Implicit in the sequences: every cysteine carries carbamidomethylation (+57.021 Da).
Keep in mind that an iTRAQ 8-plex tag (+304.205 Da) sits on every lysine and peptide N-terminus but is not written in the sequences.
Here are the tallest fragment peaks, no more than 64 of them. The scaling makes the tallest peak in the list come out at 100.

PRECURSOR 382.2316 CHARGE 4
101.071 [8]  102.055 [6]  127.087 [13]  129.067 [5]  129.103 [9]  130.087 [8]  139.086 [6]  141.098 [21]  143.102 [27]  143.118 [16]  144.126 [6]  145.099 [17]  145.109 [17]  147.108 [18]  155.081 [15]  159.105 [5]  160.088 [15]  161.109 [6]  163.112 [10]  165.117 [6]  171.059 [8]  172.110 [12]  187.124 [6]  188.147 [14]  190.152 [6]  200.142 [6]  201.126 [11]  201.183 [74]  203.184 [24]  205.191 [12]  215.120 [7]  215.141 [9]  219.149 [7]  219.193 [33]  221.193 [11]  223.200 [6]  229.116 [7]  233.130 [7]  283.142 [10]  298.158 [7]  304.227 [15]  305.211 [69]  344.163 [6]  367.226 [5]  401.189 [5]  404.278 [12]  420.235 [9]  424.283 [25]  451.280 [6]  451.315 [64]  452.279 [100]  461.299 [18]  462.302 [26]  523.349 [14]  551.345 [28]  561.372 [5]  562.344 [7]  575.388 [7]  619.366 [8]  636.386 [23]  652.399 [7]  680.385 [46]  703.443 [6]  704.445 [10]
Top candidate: FVEIPGQK, 0.99
Molecular formula: C57[13C]14H116N16[15N]2O18; Matched intensity: 40%; Bond coverage: 6 of 7; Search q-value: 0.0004
Labelled peaks: 101.071 [immonium Q]; 102.055 [immonium E]; 305.211 [whole tag]; 367.226 [y4++]; 424.283 [a1]; 451.315 [y1]; 452.279 [b1]; 523.349 [a2]; 551.345 [b2]; 562.344 [y2-NH3]; 619.366 [y3-NH3]; 636.386 [y3]; 652.399 [a3]; 680.385 [b3]

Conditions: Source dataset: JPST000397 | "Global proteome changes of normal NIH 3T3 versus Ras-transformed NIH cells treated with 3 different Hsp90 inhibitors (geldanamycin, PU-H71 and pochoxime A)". The sample was taken from Mus musculus. Experimental condition: material: cultured fibroblast cells; time: 24 h treatment; medium: DMEM with 10% fetal bovine serum; mixed in run: normal NIH-3T3 and Ras-transformed NIH-3T3 cells treated with vehicle (DMSO), geldanamycin, PU-H71 or pochoxime A. Digestion enzyme: trypsin. The mass spectrometer was TripleTOF 5600.